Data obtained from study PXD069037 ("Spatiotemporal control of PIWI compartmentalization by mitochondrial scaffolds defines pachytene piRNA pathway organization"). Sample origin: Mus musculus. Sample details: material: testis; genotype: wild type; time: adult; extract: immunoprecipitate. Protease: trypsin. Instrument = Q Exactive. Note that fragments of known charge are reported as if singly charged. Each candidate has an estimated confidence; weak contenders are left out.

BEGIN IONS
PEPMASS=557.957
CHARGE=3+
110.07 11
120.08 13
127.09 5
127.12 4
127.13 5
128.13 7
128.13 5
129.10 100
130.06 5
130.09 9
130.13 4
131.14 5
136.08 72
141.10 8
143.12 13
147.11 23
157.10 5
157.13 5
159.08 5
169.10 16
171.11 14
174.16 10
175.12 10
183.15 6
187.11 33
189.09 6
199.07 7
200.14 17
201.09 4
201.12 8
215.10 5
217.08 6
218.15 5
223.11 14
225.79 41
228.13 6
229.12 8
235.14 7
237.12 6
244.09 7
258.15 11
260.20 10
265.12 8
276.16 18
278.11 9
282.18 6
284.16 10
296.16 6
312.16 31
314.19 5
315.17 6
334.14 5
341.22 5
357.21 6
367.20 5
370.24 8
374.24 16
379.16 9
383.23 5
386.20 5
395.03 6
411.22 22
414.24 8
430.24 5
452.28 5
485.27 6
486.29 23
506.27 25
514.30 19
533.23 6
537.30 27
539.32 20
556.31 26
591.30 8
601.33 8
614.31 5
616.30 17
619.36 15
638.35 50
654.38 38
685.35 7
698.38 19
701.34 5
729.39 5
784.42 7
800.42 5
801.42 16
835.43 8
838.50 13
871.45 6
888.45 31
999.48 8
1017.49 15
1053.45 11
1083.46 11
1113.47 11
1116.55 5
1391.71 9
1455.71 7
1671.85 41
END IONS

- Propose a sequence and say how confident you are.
  VAAKN[+0.9840]AVESYTYNIK
Confidence in the match: very high

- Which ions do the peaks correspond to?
  129.10 y1-H2O, 130.09 y1-NH3, 136.08 imm. Y, 143.12 a2, 147.11 y1, 171.11 b2, 260.20 y2, 315.17 internal AKN[+0.9840], 357.21 y3-NH3, 370.24 b4, 374.24 y3, 379.16 internal TYN, 386.20 internal AAKN[+0.9840], 414.24 internal KN[+0.9840]AV, 485.27 b5, 537.30 y4, 556.31 b6, 638.35 y5, 784.42 b8, 801.42 y6, 871.45 b9, 888.45 y7, 999.48 y8-H2O, 1017.49 y8, 1116.55 y9, 1671.85 prec

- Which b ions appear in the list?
  b2, b4, b5, b6, b8 and b9.